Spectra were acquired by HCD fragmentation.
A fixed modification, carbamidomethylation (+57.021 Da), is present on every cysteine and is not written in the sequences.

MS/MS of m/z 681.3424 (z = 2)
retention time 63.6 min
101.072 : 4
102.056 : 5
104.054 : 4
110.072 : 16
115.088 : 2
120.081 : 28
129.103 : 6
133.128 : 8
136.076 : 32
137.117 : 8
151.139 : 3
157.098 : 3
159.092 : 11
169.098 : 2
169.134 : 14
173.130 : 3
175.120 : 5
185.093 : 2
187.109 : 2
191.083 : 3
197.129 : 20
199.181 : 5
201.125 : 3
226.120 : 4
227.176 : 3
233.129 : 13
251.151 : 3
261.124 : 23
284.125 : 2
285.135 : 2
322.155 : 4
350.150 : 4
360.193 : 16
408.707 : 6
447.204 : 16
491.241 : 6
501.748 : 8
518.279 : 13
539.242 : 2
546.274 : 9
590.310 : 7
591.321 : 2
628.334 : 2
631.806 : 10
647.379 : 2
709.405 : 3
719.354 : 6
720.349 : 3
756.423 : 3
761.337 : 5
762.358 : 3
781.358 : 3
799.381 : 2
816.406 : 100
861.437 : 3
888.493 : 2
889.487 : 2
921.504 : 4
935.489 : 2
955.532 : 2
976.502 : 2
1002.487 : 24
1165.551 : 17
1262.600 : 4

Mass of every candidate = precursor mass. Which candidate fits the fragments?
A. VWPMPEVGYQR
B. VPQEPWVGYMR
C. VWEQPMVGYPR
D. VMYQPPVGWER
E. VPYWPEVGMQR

Which one? E, VPYWPEVGMQR. The number of matched b and y ions is 3 for A, 5 for B, 4 for C, 3 for D and 14 for E.

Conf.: 0.99
Peak labels:
y1: 175.120
y4: 491.241
y5: 590.310
y6: 719.354
y7: 816.406
y7 2+: 408.707
y8: 1002.487
y8 2+: 501.748
y9: 1165.551
y10: 1262.600
y10 2+: 631.806
b2: 197.129
b3: 360.193
b4: 546.274
y7-NH3: 799.381
a2: 169.134
a4: 518.279
VG-CO internal: 129.103
VG internal: 157.098
PY-CO internal: 233.129
PY internal: 261.124
YW-CO internal: 322.155
YW internal: 350.150
PYW internal: 447.204
imm(Q): 101.072
imm(E): 102.056
imm(M): 104.054
imm(Y): 136.076
imm(W): 159.092